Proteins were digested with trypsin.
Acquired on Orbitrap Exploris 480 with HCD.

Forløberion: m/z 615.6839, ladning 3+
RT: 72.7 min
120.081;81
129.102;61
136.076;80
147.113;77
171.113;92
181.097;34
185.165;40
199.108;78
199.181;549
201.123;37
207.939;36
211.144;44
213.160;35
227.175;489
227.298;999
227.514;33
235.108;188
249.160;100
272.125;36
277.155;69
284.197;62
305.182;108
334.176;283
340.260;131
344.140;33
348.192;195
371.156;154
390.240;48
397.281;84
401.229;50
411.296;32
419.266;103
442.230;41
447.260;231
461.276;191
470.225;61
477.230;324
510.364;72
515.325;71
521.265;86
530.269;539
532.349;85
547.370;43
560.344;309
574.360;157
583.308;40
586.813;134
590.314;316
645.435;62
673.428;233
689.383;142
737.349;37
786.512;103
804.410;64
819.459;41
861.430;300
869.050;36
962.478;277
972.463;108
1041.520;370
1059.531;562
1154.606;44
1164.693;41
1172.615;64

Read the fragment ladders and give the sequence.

For precursor m/z 615.6839 and charge 3+: neutral mass 1844.030 Da.

Take water plus a proton (19.018) as the start and read the y series from the C-terminus:
y1 147.113: +128.095 = K
y3 305.182: +158.069 = a gap consistent with A + S, or G + T
y5 477.230: +172.048 = a gap consistent with D + G
y6 590.314: +113.084 = L/I
y7 689.383: +99.069 = V
y8 804.410: +115.027 = D
y9 861.430: +57.020 = G
y10 962.478: +101.048 = T
y11 1059.531: +97.053 = P
y12 1172.615: +113.084 = L/I
End of the y ladder to MH+: 672.42 = unidentified residues

The b series is read from the N-terminus and starts from a proton (1.007):
b2 227.175: +226.168 = perhaps L/I + L/I
b3 340.260: +113.085 = L/I
b5 574.360: +234.100 = a gap consistent with A + Y, or F + S, or H + P
b6 673.428: +99.068 = V
b7 786.512: +113.084 = L/I

Sequence with mass gaps: (226.168 Da)L(234.100 Da)VLPTGDVL(172.048 Da)(158.069 Da)K. Each L may be isoleucine.

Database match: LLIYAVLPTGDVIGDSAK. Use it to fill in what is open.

226.168: LL, 226.168 by calculation
234.100: YA, 234.100 by calculation
172.048: GD, 172.048 by calculation
158.069: SA, 158.069 by calculation
Whole peptide: calculated 1844.030 Da, measured 1844.030.

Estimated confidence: 0.99
What each peak is:
mz,ion
129.10,y1-H2O
136.08,immonium Y
147.11,y1
171.11,int(AV)
181.10,int(PT-H2O)
185.17,int(VL-CO)
199.11,int(PT)
199.18,a2
201.12,y2-NH3
211.14,int(LP)
213.16,int(VL)
227.18,b2
235.11,int(YA)
249.16,int(IY-CO)
272.13,int(GDV)
277.16,int(IY)
284.20,int(AVL)
305.18,y3
334.18,int(YAV)
340.26,b3
348.19,int(IYA)
371.16,int(PTGD)
390.24,int(LIY)
447.26,int(IYAV)
461.28,int(LIYA)
470.23,int(PTGDV)
477.23,y5
521.27,y11-H2O^2+
530.27,y11^2+
574.36,b5
583.31,int(PTGDVI)
586.81,y12^2+
590.31,y6
645.44,a6
673.43,b6
689.38,y7
786.51,b7
804.41,y8
861.43,y9
962.48,y10
1041.52,y11-H2O
1059.53,y11
1154.61,y12-H2O
1172.62,y12